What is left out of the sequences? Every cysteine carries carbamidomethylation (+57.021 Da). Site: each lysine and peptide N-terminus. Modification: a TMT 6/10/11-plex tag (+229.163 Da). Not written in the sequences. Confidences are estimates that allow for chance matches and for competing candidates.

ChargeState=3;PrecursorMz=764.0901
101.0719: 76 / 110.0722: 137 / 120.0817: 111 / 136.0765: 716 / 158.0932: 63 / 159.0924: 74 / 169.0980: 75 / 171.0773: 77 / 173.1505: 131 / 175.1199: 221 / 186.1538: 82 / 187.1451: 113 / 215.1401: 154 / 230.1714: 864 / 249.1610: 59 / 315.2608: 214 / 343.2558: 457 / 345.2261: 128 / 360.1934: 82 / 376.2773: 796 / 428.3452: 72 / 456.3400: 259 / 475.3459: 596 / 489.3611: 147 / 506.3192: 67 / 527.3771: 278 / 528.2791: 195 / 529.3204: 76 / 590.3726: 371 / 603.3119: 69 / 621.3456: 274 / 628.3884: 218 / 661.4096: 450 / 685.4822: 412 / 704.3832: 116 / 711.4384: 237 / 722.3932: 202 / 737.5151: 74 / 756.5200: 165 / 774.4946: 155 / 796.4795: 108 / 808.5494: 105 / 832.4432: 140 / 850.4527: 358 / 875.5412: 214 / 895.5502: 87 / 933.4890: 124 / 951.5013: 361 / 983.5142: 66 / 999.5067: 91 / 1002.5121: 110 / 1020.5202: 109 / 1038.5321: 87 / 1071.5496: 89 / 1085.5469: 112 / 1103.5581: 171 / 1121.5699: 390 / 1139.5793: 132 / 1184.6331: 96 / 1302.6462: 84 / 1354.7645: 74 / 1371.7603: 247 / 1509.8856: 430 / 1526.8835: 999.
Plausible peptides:
* LYDTQTSTYITLADVK, 99%
PTMs: only the fixed ones
Molecular formula: C98[13C]8H170N20[15N]2O33
Monoisotopic mass: 2289.2510 Da
Precursor mass error: -1.1 ppm
Matched intensity: 55%
Cleavages seen: 15 of 15
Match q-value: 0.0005
Taxon: Cupriavidus necator
Marked peaks: {"immonium Q": 101.07, "immonium Y": 136.08, "int(IT-CO)": 187.15, "int(IT)": 215.14, "cleaved tag": 230.17, "a1": 315.26, "b1": 343.26, "y1": 376.28, "y2": 475.35, "b2": 506.32, "y3": 590.37, "b3": 621.35, "y4": 661.41, "b4-H2O": 704.38, "b4": 722.39, "y5": 774.49, "b5-H2O": 832.44, "b5": 850.45, "y6": 875.54, "b6-H2O": 933.49, "b6": 951.50, "b7-H2O": 1020.52, "b7": 1038.53, "b8-H2O": 1121.57, "b8": 1139.58, "b9": 1302.65}

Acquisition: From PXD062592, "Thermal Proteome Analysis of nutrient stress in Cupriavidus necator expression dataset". The sample derives from Cupriavidus necator H16. The sample: strain: H16; material: cells. Cleaved with trypsin. Acquisition was done on Q Exactive. The peak lists were processed by MaxQuant, which moves fragments of known charge to their 1+ m/z.